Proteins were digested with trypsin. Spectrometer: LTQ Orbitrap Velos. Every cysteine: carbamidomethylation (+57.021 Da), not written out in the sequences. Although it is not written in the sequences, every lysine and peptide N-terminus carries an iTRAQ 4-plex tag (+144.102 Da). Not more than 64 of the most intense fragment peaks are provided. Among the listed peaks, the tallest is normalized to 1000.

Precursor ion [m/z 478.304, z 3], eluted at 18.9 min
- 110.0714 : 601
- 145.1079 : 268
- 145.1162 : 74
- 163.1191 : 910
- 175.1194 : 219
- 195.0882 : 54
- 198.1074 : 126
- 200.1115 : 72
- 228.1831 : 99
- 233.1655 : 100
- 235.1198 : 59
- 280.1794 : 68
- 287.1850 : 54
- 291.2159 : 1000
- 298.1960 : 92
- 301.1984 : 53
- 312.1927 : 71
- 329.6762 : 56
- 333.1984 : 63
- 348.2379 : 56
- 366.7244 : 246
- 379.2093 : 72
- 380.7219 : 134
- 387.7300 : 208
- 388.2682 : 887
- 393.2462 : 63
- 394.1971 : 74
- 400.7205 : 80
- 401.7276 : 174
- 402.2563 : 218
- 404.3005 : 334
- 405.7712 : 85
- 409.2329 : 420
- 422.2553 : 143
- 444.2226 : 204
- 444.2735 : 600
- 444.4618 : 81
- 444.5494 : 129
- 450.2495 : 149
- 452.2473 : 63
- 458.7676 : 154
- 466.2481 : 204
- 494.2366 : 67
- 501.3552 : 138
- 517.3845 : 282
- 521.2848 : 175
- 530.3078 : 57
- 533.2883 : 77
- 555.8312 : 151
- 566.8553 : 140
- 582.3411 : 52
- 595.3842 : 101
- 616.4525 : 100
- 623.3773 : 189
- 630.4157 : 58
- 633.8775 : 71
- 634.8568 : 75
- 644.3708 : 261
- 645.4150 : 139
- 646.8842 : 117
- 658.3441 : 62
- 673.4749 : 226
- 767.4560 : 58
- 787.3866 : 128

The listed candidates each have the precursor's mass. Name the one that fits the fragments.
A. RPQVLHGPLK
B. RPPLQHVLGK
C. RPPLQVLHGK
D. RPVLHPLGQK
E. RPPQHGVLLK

E.

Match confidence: 99%
Ion assignments:
- immonium H, 110.0714
- y(1), 291.2159
- b(4)(2+), 312.1927
- b(5)(2+), 380.7219
- b(6)-17(2+), 400.7205
- y(2), 404.3005
- y(6)(2+), 405.7712
- b(6)(2+), 409.2329
- b(7)-17(2+), 450.2495
- b(7)(2+), 458.7676
- y(3), 517.3845
- y(9)(2+), 566.8553
- a(4), 595.3842
- y(4), 616.4525
- b(4), 623.3773
- y(5), 673.4749